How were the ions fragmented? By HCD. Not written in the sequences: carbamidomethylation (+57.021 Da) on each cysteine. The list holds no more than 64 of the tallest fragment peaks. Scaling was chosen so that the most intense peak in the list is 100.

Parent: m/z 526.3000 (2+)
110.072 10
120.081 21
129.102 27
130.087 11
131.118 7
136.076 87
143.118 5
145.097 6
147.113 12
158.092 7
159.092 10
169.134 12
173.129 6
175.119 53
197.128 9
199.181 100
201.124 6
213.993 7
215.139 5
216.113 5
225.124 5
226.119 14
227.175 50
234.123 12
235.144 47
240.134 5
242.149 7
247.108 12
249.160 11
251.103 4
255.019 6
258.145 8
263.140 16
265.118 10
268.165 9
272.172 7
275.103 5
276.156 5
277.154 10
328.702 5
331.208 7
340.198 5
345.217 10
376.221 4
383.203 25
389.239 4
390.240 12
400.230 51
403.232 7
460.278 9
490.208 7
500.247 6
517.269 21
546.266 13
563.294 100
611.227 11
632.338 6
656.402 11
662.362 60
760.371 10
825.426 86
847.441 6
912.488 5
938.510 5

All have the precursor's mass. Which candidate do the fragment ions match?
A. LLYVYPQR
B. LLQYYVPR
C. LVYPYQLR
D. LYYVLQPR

A, that is, LLYVYPQR.

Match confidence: 0.99
Assigned peaks: 175.119 (y1), 400.230 (y3), 563.294 (y4), 662.362 (y5), 825.426 (y6), 938.510 (y7), 227.175 (b2), 390.240 (b3), 158.092 (y1-17), 383.203 (y3-17), 546.266 (y4-17), 199.181 (a2), 226.119 (int. PQ), 235.144 (int. YV-28), 249.160 (int. LY-28), 263.140 (int. YV), 277.154 (int. LY), 376.221 (int. LYV), 136.076 (Y immonium)